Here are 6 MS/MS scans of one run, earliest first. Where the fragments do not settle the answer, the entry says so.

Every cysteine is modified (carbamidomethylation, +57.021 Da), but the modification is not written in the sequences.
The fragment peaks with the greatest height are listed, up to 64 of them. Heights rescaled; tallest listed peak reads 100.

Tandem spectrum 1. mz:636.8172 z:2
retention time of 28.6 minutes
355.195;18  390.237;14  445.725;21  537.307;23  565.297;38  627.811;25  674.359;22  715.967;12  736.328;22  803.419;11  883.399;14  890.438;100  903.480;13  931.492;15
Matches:
1) (-17.03)-QTAVDTHFATAK - 0.90
Interpreted peaks: 390.237 (y4), 445.725 (y8++), 537.307 (y5), 627.811 (precursor-H2O++), 674.359 (y6), 736.328 (b7), 883.399 (b8), 890.438 (y8)

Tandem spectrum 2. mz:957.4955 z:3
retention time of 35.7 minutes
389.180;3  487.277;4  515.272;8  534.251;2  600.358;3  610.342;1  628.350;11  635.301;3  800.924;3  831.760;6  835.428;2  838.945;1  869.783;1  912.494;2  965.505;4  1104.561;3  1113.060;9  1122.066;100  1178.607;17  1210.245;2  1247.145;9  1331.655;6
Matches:
1) YTIHLPTDISEIRPGQDVTVTTDNGK - 0.90
Interpreted peaks: 515.272 (b4), 534.251 (y5), 600.358 (a5), 610.342 (b5-H2O), 628.350 (b5), 635.301 (y6), 800.924 (y15++), 831.760 (y23+++), 835.428 (y8), 838.945 (b15-NH3++), 965.505 (y18++), 1113.060 (y21-H2O++), 1122.066 (y21++), 1178.607 (y22++), 1247.145 (y23++), 1331.655 (y13)

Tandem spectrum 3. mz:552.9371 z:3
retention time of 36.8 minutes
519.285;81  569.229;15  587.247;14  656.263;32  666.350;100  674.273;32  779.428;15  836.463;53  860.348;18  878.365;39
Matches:
1) KDDGNGSFGLFSLDGK - 0.90
Interpreted peaks: 519.285 (y5), 569.229 (b6-H2O), 587.247 (b6), 656.263 (b7-H2O), 666.350 (y6), 674.273 (b7), 779.428 (y7), 836.463 (y8), 860.348 (b9-H2O), 878.365 (b9)

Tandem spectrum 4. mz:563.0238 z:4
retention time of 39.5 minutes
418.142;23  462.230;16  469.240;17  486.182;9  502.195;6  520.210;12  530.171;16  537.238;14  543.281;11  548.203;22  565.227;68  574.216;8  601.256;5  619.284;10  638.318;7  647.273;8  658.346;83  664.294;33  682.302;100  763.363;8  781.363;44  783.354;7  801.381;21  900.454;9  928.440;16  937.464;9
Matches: unknown

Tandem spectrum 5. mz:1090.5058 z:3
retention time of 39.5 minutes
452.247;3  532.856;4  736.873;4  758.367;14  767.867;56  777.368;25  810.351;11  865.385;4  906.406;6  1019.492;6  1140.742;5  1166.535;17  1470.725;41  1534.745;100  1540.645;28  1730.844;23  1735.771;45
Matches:
1) LMDYGFHGPTM(+15.99)SWPVPGTLM(+15.99)IEPTESESK - 0.30
2) LM(+15.99)DYGFHGPTMSWPVPGTLM(+15.99)IEPTESESK - 0.25
Interpreted peaks (first sequence): 767.867 (y14++), 777.368 (y7), 906.406 (y8), 1019.492 (y9), 1166.535 (y10), 1534.745 (y14), 1730.844 (y16), 1735.771 (b15)

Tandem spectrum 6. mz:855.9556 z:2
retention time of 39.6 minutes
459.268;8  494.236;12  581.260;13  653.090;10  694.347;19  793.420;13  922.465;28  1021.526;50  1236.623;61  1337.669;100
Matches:
1) IFITSQVEVLSSMEK - 0.99
Interpreted peaks: 494.236 (y4), 581.260 (y5), 694.347 (y6), 793.420 (y7), 922.465 (y8), 1021.526 (y9), 1236.623 (y11), 1337.669 (y12)

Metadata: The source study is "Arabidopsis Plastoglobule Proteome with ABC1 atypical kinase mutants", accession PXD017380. Taxonomy: Arabidopsis thaliana. The sample: strain: Col-0; time: 2.5 weeks growth; medium: soil, 16 hour photoperiod. Proteolysis was carried out with trypsin. Instrument | Q Exactive.